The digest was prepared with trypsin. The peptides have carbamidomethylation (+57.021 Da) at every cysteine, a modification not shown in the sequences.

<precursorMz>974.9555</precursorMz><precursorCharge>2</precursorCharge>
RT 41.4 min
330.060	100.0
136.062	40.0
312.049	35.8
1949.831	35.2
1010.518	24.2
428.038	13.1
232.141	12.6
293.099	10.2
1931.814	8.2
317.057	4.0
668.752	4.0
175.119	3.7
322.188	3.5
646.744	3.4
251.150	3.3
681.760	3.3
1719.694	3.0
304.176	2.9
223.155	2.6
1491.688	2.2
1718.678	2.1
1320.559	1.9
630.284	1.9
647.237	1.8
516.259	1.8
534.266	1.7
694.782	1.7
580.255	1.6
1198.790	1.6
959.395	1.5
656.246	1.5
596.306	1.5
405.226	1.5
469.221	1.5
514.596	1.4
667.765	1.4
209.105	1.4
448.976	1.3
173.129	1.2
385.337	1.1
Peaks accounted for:
175.119: y1
1010.518: y8
251.150: b2
322.188: b3
304.176: b3-H2O
223.155: a2
First choice: HIAHDYSDPLTWSHNR
Match confidence: 0.90
Modified residues: none
Calculated mass: 1947.8976 Da
Precursor error: -0.6 ppm
Intensity explained: 12%
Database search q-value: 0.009